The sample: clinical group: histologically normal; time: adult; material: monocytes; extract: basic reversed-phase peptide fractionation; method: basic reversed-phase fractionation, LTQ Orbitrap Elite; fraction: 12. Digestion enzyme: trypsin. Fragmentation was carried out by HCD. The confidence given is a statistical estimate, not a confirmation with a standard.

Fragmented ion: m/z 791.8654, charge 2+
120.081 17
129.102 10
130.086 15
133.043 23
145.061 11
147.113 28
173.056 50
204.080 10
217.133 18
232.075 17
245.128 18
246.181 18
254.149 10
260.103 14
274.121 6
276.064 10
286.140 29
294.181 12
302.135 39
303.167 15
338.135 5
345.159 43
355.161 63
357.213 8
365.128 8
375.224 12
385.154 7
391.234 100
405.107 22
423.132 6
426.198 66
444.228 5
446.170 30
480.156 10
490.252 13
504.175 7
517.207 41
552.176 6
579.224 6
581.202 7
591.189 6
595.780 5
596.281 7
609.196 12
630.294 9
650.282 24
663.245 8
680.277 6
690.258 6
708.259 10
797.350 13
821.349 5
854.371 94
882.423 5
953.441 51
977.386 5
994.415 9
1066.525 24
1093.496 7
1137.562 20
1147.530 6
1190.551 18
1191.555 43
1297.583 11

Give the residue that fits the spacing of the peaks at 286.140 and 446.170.
The residue mass of cysteine (C) with carbamidomethylation is 160.031, which matches the gap of 160.030.

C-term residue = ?
It is lysine (K).

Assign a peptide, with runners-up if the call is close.
(+43.01)-EIC(+57.02)ALVGFC(+57.02)DEVK, 0.99

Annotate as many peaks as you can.
120.081 -> immonium F, 129.102 -> y1-H2O, 130.086 -> y1-NH3, 133.043 -> immonium C(cam), 145.061 -> a1, 147.113 -> y1, 173.056 -> b1, 204.080 -> C(+57.02)A-CO internal, 232.075 -> C(+57.02)A internal, 246.181 -> y2, 274.121 -> IC(+57.02) internal, 276.064 -> C(+57.02)D internal, 286.140 -> b2, 345.159 -> IC(+57.02)A internal, 357.213 -> y3-H2O, 365.128 -> GFC(+57.02) internal, 375.224 -> y3, 405.107 -> C(+57.02)DE internal, 423.132 -> FC(+57.02)D internal, 444.228 -> C(+57.02)ALV internal, 446.170 -> b3, 480.156 -> GFC(+57.02)D internal, 490.252 -> y4, 504.175 -> C(+57.02)DEV internal, 517.207 -> b4, 552.176 -> FC(+57.02)DE internal, 630.294 -> b5, 650.282 -> y5, 797.350 -> y6, 854.371 -> y7, 953.441 -> y8, 1066.525 -> y9, 1137.562 -> y10, 1297.583 -> y11

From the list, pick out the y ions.
y1, y2, y3, y4, y5, y6, y7, y8, y9, y10 and y11.

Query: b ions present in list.
b1, b2, b3, b4 and b5.

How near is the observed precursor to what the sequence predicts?
Compared with the calculated m/z (791.8656), the error amounts to -0.3 ppm.